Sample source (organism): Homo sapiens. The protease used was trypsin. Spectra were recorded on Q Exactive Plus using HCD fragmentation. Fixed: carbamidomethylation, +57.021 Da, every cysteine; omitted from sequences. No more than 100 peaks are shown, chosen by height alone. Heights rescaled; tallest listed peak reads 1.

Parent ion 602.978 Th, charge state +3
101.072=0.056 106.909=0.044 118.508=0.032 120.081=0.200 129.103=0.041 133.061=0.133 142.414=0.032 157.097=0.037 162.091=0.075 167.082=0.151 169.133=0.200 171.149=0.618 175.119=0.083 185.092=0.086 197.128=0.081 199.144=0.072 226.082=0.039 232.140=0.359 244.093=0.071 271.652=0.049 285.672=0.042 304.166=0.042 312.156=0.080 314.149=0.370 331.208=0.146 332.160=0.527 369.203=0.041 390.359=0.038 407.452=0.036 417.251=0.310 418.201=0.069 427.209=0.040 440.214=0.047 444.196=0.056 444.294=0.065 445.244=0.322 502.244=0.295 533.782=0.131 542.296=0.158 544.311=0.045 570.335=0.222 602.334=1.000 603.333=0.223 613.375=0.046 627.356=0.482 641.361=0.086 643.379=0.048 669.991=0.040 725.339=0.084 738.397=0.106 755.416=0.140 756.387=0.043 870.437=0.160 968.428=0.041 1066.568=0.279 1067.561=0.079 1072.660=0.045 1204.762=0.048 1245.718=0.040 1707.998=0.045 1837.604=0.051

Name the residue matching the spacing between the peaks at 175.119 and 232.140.
The residue matching the gap of 57.021 is glycine (G), residue mass 57.021.

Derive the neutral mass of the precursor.
The expression (m/z − 1.00728) × 3 evaluates to 1805.912 Da.

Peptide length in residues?
The peptide is 17 residues long.

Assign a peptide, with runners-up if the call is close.
1) VVPSFLPVDQGGS(+79.97)LVGR (high)

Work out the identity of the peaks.
101.072 imm. Q, 120.081 imm. F, 129.103 int(VG-CO), 157.097 int(VG), 167.082 int(PS-H2O), 169.133 int(VP-CO), 171.149 a2, 175.119 y1, 185.092 int(PS), 197.128 int(VP), 199.144 b2, 232.140 y2, 244.093 int(DQ), 285.672 y6-H3PO4 2+, 312.156 int(PVD), 314.149 int(PSF-H2O), 331.208 y3, 332.160 int(PSF), 418.201 y8-H2O 2+, 427.209 y8 2+, 440.214 int(PVDQ), 444.294 y4, 445.244 int(PSFL), 533.782 y11-H3PO4 2+, 542.296 int(PSFLP), 570.335 y6-H3PO4, 627.356 y7-H3PO4, 641.361 int(PSFLPV), 643.379 b6, 725.339 y7, 755.416 y8-H3PO4, 870.437 y9-H3PO4, 968.428 y9, 1066.568 y11-H3PO4

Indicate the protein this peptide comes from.
Desmoglein-2 (DSG2, Q14126), residues 668 to 684.

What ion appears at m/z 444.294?
The peak at m/z 444.294 comes from y4, that is, the last 4 residues (LVGR), charge 1+.

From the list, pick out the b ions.
b2 and b6.